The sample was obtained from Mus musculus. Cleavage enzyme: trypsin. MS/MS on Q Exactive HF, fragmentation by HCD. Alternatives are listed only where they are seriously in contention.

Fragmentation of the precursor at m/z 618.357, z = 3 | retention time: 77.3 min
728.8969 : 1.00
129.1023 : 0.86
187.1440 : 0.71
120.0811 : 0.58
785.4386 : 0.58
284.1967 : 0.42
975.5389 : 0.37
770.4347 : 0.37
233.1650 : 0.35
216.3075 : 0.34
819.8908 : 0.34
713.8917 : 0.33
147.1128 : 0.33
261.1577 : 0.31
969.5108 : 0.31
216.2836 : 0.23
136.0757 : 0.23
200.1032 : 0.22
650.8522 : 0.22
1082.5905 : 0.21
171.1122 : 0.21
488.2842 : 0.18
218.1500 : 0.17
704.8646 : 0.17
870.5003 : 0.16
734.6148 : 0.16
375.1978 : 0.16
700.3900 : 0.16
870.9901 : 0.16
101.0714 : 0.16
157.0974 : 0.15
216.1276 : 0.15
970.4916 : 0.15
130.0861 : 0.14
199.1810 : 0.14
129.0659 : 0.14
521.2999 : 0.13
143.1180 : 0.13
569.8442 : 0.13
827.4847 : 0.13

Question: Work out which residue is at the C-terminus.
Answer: Lysine, written K.

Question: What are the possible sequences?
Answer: LGIIGVVNRSQLDINNK
Certainty: almost certain, 99%

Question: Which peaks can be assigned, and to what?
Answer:
- y13++, 728.90
- y1-H2O, 129.10
- y14++, 785.44
- b3, 284.20
- y1, 147.11
- y2, 261.16
- y11++, 650.85
- b2, 171.11
- y4, 488.28
- y16++, 870.50
- y3, 375.20
- y12++, 700.39
- immonium Q, 101.07
- y1-NH3, 130.09
- a2, 143.12

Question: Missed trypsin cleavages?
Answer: The count is 1, after R9.